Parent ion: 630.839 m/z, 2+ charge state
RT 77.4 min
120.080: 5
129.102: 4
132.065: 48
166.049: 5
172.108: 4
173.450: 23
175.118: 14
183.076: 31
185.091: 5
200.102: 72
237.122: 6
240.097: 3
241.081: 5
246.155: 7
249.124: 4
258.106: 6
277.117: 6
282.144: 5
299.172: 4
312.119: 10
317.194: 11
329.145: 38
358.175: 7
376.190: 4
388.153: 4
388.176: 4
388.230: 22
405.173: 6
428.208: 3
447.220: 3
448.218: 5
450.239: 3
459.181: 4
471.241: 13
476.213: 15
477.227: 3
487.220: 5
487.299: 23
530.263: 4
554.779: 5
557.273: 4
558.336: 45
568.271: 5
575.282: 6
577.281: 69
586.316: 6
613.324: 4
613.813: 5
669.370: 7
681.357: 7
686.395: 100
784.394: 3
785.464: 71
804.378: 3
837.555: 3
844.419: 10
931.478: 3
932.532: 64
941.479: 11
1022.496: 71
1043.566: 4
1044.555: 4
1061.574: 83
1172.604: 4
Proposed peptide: AQEFVQAVAAAR (confidence 99%)
Calculated monoisotopic mass: 1259.6622 Da
Share of listed intensity explained: 66%
Backbone bonds with an ion: 10 of 11
From protein: Bifunctional 2-keto-4-hydroxyglutarate aldolase/2-keto-3-deoxy-6-phosphogluconate aldolase (WMQ36_14745, A0ABV1D788)
Protein positions: 204-215
Species: Enterocloster hominis
Identified fragments: 120.080 imm. F, 172.108 a2+, 175.118 y1+, 183.076 b2-NH3+, 200.102 b2+, 240.097 int. QE-H2O, 246.155 y2+, 249.124 int. EF-CO, 258.106 int. QE, 277.117 int. EF, 299.172 int. VQA, 312.119 b3-NH3+, 317.194 y3+, 329.145 b3+, 358.175 int. EFV-H2O, 376.190 int. EFV, 388.230 y4+, 448.218 a4+, 476.213 b4+, 487.299 y5+, 557.273 b5-H2O+, 558.336 y6+, 575.282 b5+, 586.316 y11-H2O++, 669.370 y7-NH3+, 686.395 y7+, 785.464 y8+, 932.532 y9+, 1043.566 y10-H2O+, 1044.555 y10-NH3+, 1061.574 y10+, 1172.604 y11-NH3+

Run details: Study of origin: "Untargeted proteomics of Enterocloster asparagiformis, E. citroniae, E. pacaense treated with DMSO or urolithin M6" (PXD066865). Conditions of this sample: material: cell lysate; treatment: vehicle (DMSO); time: 4 h. Peptides were produced with trypsin as the protease. Recorded on Orbitrap Fusion.